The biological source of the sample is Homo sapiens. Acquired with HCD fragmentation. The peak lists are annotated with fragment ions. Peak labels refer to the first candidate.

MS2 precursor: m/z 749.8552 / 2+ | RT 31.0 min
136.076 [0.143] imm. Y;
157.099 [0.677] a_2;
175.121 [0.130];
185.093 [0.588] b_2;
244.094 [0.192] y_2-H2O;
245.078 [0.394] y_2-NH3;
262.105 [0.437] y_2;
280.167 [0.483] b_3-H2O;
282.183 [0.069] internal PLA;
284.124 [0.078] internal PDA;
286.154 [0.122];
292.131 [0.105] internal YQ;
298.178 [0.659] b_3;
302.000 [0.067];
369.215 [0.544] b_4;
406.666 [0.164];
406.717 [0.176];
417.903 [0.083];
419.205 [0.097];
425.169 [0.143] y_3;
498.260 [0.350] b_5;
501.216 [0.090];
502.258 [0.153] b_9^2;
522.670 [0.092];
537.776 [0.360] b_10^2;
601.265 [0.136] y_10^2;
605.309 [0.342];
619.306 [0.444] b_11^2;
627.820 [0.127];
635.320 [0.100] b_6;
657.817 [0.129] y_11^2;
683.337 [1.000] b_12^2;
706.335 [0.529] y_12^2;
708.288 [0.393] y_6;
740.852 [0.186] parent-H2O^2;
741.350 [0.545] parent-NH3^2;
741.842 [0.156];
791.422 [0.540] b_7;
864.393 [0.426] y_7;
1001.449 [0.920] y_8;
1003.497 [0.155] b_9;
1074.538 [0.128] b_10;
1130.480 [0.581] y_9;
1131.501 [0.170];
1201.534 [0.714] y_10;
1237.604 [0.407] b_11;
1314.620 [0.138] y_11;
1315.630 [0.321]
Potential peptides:
* SPLAEHRPDAYQD [firm, 99%]
Chemical formula: C64H95N19O23; Monoisotopic mass: 1497.6848 Da; Cleavages seen: 11 of 12; Source protein: Breast cancer anti-estrogen resistance protein 3 (BCAR3, O75815); Taxon: Homo sapiens; Residues whose order the peaks leave open: P8-D9